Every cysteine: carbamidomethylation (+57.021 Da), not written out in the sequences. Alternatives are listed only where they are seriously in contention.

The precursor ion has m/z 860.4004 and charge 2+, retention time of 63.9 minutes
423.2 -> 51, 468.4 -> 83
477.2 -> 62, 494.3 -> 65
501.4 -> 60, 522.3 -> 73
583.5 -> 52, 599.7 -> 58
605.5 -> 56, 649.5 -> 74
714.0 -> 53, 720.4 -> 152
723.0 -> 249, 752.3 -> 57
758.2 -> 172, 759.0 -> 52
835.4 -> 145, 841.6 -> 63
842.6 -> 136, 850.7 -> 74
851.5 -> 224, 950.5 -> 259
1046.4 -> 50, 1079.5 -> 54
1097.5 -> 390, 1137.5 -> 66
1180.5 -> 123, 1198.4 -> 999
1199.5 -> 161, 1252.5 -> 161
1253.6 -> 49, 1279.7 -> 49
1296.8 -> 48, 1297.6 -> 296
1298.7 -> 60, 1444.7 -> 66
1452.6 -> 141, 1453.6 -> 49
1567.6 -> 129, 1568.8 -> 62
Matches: {"GFAFVTFDDHDTVDK(+6.02)": "99%"}
Molecular formula: C72[13C]6H108N18O26
Monoisotopic mass: 1718.7883 Da
Explained intensity: 87%
Precursor neutral mass: 1718.786 Da
Ions assigned:
1198.4: y10
1097.5: y9
1297.6: y11
950.5: y8
723.0: y12^2+
851.5: prec-H2O^2+
758.2: y13^2+
1199.5: y10 13C
1252.5: b11
720.4: y6
835.4: y7
1452.6: b13
1567.6: b14
1180.5: y10-H2O
468.4: y4
649.5: y11^2+
522.3: b5
1444.7: y12
1137.5: b10
494.3: a5
1298.7: y11 13C
599.7: y10^2+
752.3: b7-H2O
605.5: b6-H2O
1079.5: y9-H2O
714.0: y12-H2O^2+
423.2: b4
1253.6: b11 13C
1279.7: y11-H2O
1453.6: b13 13C

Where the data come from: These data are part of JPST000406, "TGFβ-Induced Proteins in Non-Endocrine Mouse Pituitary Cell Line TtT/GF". This one is from Mus musculus. The sample: strain: TtT/GF; material: cultured cells; silac mix: vehicle (light) and SB431542 TGFβ receptor I inhibitor (heavy); fraction: fraction 2. Cleaved with trypsin. Acquisition instrument: LTQ Orbitrap. Fragment tolerance: 0.5 m/z.